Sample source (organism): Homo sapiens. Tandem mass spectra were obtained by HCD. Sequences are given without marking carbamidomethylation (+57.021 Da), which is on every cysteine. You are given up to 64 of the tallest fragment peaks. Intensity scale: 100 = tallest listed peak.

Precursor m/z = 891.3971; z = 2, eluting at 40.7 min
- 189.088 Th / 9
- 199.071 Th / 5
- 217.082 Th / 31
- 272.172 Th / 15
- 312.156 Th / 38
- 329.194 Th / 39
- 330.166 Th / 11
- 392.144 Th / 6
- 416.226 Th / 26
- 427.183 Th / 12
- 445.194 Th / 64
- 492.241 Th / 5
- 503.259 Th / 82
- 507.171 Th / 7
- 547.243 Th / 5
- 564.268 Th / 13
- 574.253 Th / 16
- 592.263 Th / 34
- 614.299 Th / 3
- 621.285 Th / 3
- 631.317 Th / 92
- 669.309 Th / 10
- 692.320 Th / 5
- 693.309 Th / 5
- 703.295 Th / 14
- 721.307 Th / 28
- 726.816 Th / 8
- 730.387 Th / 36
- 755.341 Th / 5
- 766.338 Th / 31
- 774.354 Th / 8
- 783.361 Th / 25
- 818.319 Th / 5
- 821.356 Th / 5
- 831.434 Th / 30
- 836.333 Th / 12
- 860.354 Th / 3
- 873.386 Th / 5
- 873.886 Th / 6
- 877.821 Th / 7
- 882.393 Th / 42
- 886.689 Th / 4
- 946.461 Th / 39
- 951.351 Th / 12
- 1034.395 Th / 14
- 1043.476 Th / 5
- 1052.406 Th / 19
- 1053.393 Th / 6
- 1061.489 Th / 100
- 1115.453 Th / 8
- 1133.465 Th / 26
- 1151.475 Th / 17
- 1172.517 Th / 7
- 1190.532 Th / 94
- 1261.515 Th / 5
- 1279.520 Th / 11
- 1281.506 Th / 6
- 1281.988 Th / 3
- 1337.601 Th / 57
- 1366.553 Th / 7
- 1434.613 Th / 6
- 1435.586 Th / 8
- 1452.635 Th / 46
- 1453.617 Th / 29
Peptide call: DTLDFEDDTVQSSGPR
ID confidence: 0.99
Molecular formula: C73H112N20O32
Mass error: +2.5 ppm
Share of listed intensity explained: 87%
Cleavages seen: 13 of 15
Organism: Homo sapiens
Observed mass: 1780.780 Da
Stretches of unproven order: D1-T2, P15-R16
Ions assigned: 272.17 (y2), 329.19 (y3), 416.23 (y4), 503.26 (y5), 631.32 (y6), 730.39 (y7), 831.43 (y8), 946.46 (y9), 1061.49 (y10), 1190.53 (y11), 1337.60 (y12), 669.31 (y12++), 1452.64 (y13), 726.82 (y13++), 783.36 (y14++), 217.08 (b2), 330.17 (b3), 445.19 (b4), 592.26 (b5), 721.31 (b6), 836.33 (b7), 1052.41 (b9), 1151.48 (b10), 1043.48 (y10-H2O), 1172.52 (y11-H2O), 1434.61 (y13-H2O), 774.35 (y14-H2O++), 199.07 (b2-H2O), 312.16 (b3-H2O), 427.18 (b4-H2O), 574.25 (b5-H2O), 703.30 (b6-H2O), 818.32 (b7-H2O), 1034.40 (b9-H2O), 1133.47 (b10-H2O), 1261.52 (b11-H2O), 1435.59 (b13-H2O), 189.09 (a2), 564.27 (a5), 693.31 (a6), 882.39 (prec-H2O++), 392.14 (internal DFE), 507.17 (internal DFED)